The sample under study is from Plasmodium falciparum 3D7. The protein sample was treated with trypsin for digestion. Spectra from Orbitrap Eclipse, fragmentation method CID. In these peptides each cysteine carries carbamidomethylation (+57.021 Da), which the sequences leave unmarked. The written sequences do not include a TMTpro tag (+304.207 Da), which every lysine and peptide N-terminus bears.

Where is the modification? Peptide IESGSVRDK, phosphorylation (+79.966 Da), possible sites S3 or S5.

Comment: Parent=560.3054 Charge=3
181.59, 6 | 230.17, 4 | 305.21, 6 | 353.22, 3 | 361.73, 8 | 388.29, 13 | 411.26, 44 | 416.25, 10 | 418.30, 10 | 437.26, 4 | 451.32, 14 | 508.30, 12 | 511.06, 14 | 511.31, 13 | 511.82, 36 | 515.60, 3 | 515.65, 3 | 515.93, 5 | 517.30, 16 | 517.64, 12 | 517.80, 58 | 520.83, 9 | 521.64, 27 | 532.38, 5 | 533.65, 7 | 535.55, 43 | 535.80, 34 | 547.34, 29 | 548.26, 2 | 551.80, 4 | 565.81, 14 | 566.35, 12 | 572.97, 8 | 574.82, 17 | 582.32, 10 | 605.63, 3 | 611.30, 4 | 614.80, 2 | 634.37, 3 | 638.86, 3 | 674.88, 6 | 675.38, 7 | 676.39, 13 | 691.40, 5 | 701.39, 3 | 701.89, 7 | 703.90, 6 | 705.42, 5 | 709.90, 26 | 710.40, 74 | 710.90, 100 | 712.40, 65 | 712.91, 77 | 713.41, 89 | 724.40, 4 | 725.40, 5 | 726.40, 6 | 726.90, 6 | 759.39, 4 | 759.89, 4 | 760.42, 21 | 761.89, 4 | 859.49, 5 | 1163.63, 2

The modification is assigned to S5: IESGS[Phospho]VRDK. S5 fits b3 at 634.37 and b4 at 691.40; the alternative, S3, fails to.

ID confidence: 0.99
Labelled peaks: 451.32 is y1 +K; 566.35 is y2 +D; 361.73 is y3²⁺ +R; 411.26 is y4²⁺ +V; 418.30 is b1 +I; 547.34 is b2 +E; 634.37 is b3 +S; 691.40 is b4 +G; 614.80 is b8²⁺; 353.22 is y3-NH3²⁺; 517.80 is y7-H3PO4²⁺; 1163.63 is y8-H3PO4; 582.32 is y8-H3PO4²⁺; 760.42 is b5-H3PO4; 859.49 is b6-H3PO4; 508.30 is b7-H3PO4²⁺; 565.81 is b8-H3PO4²⁺; 305.21 is cleaved tag